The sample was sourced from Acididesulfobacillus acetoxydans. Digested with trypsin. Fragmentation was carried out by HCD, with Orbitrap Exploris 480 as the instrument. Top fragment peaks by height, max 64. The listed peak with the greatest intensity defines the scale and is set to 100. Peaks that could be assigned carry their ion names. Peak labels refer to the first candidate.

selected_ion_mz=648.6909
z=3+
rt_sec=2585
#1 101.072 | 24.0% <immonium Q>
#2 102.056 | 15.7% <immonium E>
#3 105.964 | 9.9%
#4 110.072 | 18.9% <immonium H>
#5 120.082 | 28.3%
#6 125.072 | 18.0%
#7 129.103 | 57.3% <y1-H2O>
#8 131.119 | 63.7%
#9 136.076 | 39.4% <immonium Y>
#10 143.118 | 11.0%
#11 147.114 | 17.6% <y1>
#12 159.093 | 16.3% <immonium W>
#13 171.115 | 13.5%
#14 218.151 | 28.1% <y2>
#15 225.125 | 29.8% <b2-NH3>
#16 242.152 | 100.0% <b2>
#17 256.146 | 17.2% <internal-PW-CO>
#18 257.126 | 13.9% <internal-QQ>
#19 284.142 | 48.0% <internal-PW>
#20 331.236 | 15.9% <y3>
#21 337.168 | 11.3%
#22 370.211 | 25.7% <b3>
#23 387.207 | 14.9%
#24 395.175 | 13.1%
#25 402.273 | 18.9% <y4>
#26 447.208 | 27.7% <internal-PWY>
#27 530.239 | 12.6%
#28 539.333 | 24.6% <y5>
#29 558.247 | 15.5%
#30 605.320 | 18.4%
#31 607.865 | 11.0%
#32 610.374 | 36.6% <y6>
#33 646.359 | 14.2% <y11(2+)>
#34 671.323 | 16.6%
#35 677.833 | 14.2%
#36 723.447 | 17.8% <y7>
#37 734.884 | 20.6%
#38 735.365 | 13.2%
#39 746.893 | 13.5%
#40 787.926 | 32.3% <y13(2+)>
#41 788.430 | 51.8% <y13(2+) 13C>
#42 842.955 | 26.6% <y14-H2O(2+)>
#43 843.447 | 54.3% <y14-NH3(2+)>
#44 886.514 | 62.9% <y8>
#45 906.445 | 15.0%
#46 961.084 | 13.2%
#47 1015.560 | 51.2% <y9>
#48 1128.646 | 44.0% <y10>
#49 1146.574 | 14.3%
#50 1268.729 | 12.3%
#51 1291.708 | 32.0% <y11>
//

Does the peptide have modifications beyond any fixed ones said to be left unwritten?
Modifications to report: none.

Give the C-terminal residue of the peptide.
Lysine (K).

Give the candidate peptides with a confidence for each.
LQQPWYLEYLAHAIAK
P(correct): 99%
Alternatives: none close

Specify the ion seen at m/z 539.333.
That peak, m/z 539.333, is y5: the last 5 residues (HAIAK), charge 1+.